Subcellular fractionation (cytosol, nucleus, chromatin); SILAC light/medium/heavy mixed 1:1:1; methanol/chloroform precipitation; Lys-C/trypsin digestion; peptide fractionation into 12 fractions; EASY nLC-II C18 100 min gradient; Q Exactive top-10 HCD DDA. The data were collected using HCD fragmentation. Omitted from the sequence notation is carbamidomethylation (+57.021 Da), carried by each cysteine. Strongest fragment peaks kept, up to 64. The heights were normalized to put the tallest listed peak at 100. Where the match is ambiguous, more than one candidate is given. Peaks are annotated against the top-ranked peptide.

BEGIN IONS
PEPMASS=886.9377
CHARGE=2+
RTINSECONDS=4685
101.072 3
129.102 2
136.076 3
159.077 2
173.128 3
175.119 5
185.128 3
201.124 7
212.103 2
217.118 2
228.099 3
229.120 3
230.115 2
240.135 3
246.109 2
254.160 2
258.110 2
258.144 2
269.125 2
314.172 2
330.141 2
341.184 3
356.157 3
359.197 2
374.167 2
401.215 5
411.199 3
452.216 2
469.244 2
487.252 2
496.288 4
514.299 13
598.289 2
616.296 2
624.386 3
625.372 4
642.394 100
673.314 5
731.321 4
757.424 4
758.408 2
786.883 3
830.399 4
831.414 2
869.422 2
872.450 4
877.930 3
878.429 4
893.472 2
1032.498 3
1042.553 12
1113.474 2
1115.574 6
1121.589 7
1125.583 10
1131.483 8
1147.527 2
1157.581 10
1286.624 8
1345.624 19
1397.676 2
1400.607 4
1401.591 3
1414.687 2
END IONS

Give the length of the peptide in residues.
16 residues in total.

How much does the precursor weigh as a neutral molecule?
That works out to 1771.861 Da: (m/z − 1.00728) × 2.

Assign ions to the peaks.
642.39 -> y(5) | 757.42 -> y(6) | 872.45 -> y(7) | 1042.55 -> y(9) | 1157.58 -> y(10) | 1286.62 -> y(11) | 1414.69 -> y(12) | 786.88 -> y(14)++ | 830.40 -> y(15)++ | 201.12 -> b(2) | 258.14 -> b(3) | 359.20 -> b(4) | 487.25 -> b(5) | 616.30 -> b(6) | 731.32 -> b(7) | 1131.48 -> b(11) | 129.10 -> y(1)-H2O | 624.39 -> y(5)-H2O | 625.37 -> y(5)-NH3 | 240.14 -> b(3)-H2O | 341.18 -> b(4)-H2O | 469.24 -> b(5)-H2O | 598.29 -> b(6)-H2O | 1113.47 -> b(11)-H2O | 173.13 -> a(2) | 877.93 -> parent-H2O++ | 878.43 -> parent-NH3++ | 159.08 -> internal GT | 212.10 -> internal TQ-H2O | 228.10 -> internal SGT-H2O | 229.12 -> internal LD | 230.12 -> internal TQ | 246.11 -> internal SGT | 254.16 -> internal PR | 258.11 -> internal QE | 374.17 -> internal SGTQ | 496.29 -> internal PRLE | 101.07 -> immonium Q

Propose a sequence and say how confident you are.
- LSGTQEDGLDDPRLEK - 99%